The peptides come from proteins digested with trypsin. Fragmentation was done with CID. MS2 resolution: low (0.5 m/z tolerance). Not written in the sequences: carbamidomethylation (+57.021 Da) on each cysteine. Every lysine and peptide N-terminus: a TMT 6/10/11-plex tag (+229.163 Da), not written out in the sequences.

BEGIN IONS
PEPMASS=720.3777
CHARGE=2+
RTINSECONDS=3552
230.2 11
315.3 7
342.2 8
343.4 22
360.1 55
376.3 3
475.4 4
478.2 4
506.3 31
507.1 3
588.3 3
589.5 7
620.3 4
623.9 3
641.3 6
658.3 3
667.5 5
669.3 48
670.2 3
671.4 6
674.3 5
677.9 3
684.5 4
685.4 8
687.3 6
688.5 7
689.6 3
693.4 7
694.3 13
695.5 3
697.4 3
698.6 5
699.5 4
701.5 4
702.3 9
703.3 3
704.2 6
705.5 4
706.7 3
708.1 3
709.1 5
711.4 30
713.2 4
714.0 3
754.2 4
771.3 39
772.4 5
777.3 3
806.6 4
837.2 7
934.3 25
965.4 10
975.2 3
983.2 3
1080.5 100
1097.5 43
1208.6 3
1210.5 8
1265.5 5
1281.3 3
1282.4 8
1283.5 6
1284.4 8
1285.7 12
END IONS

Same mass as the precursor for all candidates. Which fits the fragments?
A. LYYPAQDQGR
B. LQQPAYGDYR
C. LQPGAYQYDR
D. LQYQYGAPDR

LYYPAQDQGR, option A. The b and y ions that match come to 14 for A, 3 for B, 3 for C and 5 for D.

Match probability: 0.99
Identified fragments: 315.3 a1 | 343.4 b1 | 360.1 y3 | 478.2 a2 | 506.3 b2 | 507.1 b2 iso1 | 641.3 a3 | 669.3 b3 | 670.2 b3 iso1 | 674.3 y6 | 711.4 precursor-H2O++ | 771.3 y7 | 772.4 y7 iso1 | 934.3 y8 | 965.4 b6 | 1080.5 b7 | 1097.5 y9 | 1208.6 b8 | 1265.5 b9